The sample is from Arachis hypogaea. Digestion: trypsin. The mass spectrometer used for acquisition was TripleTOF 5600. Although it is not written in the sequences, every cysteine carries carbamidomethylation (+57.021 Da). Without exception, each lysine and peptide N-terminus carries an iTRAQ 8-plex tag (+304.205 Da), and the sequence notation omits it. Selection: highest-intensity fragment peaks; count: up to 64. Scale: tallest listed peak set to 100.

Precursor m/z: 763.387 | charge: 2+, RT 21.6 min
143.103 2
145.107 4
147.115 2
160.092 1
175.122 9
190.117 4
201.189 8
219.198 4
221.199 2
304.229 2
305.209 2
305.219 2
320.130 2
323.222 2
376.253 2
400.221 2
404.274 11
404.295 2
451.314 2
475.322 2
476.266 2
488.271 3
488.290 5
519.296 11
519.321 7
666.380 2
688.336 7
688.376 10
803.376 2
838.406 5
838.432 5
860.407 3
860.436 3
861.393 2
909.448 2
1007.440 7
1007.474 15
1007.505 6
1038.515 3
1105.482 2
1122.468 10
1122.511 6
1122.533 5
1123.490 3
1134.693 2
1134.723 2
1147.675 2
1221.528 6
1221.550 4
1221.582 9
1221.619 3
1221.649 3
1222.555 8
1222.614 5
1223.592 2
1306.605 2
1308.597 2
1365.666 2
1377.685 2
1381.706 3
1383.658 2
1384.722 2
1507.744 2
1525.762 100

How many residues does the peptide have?
Residues: 11.

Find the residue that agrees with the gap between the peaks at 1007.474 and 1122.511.
The spacing comes out at 115.037. That corresponds to aspartate (D), residue mass 115.027.

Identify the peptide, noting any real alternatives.
VDFGDAEALER (confident)

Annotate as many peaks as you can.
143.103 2 ?
145.107 4 ?
147.115 2 ?
160.092 1 ?
175.122 9 y1
190.117 4 ?
201.189 8 ?
219.198 4 ?
221.199 2 ?
304.229 2 ?
305.209 2 ?
305.219 2 ?
320.130 2 ?
323.222 2 ?
376.253 2 ?
400.221 2 y3-NH3
404.274 11 b1
404.295 2 ?
451.314 2 ?
475.322 2 ?
476.266 2 ?
488.271 3 ?
488.290 5 y4
519.296 11 ?
519.321 7 ?
666.380 2 b3
688.336 7 ?
688.376 10 ?
803.376 2 y7
838.406 5 ?
838.432 5 b5
860.407 3 y8
860.436 3 ?
861.393 2 ?
909.448 2 b6
1007.440 7 ?
1007.474 15 y9
1007.505 6 ?
1038.515 3 b7
1105.482 2 y10-NH3
1122.468 10 ?
1122.511 6 y10
1122.533 5 ?
1123.490 3 ?
1134.693 2 ?
1134.723 2 ?
1147.675 2 ?
1221.528 6 ?
1221.550 4 ?
1221.582 9 ?
1221.619 3 ?
1221.649 3 ?
1222.555 8 ?
1222.614 5 b9
1223.592 2 ?
1306.605 2 ?
1308.597 2 ?
1365.666 2 ?
1377.685 2 ?
1381.706 3 ?
1383.658 2 ?
1384.722 2 ?
1507.744 2 ?
1525.762 100 ?